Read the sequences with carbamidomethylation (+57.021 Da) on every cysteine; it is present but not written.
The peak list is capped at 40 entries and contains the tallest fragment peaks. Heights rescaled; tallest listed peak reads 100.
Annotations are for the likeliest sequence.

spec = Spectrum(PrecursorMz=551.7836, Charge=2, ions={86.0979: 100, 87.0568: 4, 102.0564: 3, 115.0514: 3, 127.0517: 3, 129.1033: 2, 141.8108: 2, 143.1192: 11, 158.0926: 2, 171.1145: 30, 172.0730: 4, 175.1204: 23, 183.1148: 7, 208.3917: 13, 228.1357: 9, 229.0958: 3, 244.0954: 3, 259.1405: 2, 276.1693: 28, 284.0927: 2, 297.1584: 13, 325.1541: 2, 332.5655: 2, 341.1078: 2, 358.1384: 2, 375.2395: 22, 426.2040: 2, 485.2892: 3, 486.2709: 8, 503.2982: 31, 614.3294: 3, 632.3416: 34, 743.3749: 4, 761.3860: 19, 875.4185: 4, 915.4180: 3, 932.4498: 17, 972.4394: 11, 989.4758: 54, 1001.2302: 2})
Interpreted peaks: no assignments
Sequence: no confident match
Measured neutral mass: 1101.553 Da

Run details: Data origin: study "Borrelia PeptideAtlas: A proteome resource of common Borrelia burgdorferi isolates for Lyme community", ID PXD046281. Organism: Borreliella burgdorferi. Experimental condition: strain: B31; time: stationary phase; method: Q Exactive.